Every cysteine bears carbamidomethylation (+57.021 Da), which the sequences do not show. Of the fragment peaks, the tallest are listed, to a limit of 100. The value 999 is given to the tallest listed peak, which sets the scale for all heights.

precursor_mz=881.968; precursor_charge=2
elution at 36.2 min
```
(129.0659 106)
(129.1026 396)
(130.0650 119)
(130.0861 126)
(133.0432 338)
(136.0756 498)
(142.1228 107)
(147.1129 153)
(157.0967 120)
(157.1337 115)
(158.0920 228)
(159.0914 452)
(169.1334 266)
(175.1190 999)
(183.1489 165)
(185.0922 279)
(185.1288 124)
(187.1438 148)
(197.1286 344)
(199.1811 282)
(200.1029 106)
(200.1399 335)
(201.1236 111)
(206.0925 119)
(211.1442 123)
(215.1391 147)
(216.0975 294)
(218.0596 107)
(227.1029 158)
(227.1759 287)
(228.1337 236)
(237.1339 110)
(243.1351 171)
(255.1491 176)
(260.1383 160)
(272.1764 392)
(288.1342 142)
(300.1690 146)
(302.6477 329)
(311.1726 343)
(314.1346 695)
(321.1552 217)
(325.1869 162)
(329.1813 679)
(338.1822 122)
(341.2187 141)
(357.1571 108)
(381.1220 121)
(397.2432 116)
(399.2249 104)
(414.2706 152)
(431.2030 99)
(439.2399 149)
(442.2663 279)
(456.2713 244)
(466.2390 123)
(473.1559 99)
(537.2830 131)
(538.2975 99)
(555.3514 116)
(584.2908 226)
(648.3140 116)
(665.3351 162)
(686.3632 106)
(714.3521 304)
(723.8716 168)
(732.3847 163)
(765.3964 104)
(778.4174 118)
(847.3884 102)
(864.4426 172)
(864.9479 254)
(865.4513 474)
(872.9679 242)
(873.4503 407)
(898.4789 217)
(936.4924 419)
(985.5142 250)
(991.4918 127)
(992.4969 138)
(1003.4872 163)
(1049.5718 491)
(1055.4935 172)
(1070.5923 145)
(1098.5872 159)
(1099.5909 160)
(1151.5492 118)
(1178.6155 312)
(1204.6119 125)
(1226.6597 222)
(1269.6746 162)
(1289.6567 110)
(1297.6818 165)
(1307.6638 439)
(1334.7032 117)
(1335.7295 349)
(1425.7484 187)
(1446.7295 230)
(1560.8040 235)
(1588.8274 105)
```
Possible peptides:
- WLREELASLQAQYR - 0.99
Formula: C79H123N23O23
Calculated monoisotopic mass: 1761.9162 Da
Bond coverage: 12 of 13
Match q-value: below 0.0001
Organism: Echinococcus multilocularis
Observed mass: 1761.921 Da
Stretches of unproven order: W1-L2
Interpreted peaks: 136.0756 (imm. Y) | 157.1337 (internal LA-CO) | 158.0920 (y1-NH3) | 159.0914 (imm. W) | 175.1190 (y1) | 185.1288 (internal LA) | 200.1029 (internal QA) | 201.1236 (internal SL) | 215.1391 (internal EL-CO) | 243.1351 (internal EL) | 272.1764 (a2) | 300.1690 (b2) | 311.1726 (internal SLQ-H2O) | 321.1552 (y2-NH3) | 329.1813 (internal SLQ) | 338.1822 (y2) | 439.2399 (b3-NH3) | 456.2713 (b3) | 466.2390 (y3) | 537.2830 (y4) | 648.3140 (y5-NH3) | 665.3351 (y5) | 686.3632 (a5) | 714.3521 (b5) | 723.8716 (y12-NH3(2+)) | 732.3847 (y12(2+)) | 778.4174 (y6) | 865.4513 (y7) | 872.9679 (prec-H2O(2+)) | 873.4503 (prec-NH3(2+)) | 898.4789 (b7) | 936.4924 (y8) | 985.5142 (b8) | 1049.5718 (y9) | 1070.5923 (a9) | 1098.5872 (b9) | 1099.5909 (b9 isotope) | 1178.6155 (y10) | 1226.6597 (b10) | 1289.6567 (y11-H2O) | 1297.6818 (b11) | 1307.6638 (y11) | 1425.7484 (b12) | 1446.7295 (y12-NH3) | 1588.8274 (b13)

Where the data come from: Sample source (organism): Echinococcus multilocularis. Experimental condition: material: metacestode vesicle tissue; method: nanoLC C18, Q Exactive, data-dependent label-free. The protease here was trypsin. The technique used to fragment the peptides was HCD.